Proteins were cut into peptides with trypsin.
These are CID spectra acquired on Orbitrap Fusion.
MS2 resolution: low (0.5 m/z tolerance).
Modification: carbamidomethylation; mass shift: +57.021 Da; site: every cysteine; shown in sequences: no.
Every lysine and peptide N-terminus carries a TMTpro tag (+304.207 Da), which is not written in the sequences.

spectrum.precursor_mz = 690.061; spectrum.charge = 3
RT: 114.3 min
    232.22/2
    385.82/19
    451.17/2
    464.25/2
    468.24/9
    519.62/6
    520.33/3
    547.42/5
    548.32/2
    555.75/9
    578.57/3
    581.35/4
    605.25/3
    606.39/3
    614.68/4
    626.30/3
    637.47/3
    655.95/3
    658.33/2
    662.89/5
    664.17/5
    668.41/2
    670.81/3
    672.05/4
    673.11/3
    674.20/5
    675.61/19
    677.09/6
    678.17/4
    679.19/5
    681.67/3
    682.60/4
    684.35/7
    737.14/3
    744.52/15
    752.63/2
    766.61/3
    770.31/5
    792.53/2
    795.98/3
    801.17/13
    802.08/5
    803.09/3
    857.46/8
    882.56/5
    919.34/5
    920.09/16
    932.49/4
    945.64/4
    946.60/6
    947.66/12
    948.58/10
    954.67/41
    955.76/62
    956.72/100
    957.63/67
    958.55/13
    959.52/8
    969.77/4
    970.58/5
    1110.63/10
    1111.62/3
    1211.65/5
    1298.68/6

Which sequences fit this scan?
YLYLTPQDYKR (prob. 0.99)

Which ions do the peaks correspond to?
385.82 -> y3++; 1110.63 -> y6; 555.75 -> y6++; 1211.65 -> y7; 606.39 -> y7++; 662.89 -> y8++; 801.17 -> y10++; 468.24 -> b1; 581.35 -> b2; 857.46 -> b4; 1298.68 -> b8; 947.66 -> b10++; 744.52 -> y9++ or b3; 1111.62 -> y6 iso1

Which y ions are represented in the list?
y3, y6, y7, y8 and y10.